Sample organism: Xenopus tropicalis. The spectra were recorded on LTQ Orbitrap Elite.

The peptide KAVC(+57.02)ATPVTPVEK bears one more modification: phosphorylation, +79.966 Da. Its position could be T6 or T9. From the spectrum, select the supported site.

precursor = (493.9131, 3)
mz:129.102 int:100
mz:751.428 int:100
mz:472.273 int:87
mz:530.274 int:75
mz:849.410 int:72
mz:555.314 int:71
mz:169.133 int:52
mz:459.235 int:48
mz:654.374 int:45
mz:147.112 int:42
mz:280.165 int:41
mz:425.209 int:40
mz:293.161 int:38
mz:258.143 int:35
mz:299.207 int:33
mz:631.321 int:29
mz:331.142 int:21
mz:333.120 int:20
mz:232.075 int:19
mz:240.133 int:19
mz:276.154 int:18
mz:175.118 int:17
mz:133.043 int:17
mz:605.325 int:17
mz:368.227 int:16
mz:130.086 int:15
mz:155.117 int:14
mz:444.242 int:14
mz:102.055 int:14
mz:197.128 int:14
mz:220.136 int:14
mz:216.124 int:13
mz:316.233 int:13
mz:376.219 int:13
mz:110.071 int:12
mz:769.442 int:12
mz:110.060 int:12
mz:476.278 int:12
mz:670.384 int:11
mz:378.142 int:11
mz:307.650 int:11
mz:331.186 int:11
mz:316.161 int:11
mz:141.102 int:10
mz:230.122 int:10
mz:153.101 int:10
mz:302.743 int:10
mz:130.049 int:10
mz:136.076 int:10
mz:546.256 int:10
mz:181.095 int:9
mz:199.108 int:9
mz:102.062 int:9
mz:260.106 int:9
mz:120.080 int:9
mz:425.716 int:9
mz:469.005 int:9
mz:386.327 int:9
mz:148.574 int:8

Checked against y7++ at 425.209, b6 at 631.321 and y7 at 849.410: T9 fits, no fit for T6. The position is T9, as in KAVC(+57.02)ATPVT(+79.97)PVEK.

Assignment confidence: near certain
Fragment ions:
mz,ion
129.102,y1-H2O
751.428,y7-H3PO4
472.273,y4
530.274,b5
849.410,y7
555.314,y5-H3PO4
169.133,internal-PV-CO
459.235,b4
654.374,y6-H3PO4
147.112,y1
425.209,y7++
258.143,y2-H2O
299.207,b3
631.321,b6
331.142,internal-AVC(+57.02)
333.120,internal-C(+57.02)AT
232.075,internal-C(+57.02)A
276.154,y2
133.043,C(cam) immonium
130.086,y1-NH3
102.055,E immonium
197.128,internal-PV
376.219,y7-H3PO4++
378.142,internal-PVT(+79.97)
307.650,b6-NH3++
316.161,b6++
141.102,b3-H2O++
230.122,b4++
181.095,internal-TP-H2O
199.108,internal-TP
260.106,internal-VC(+57.02)
425.716,y7++ iso1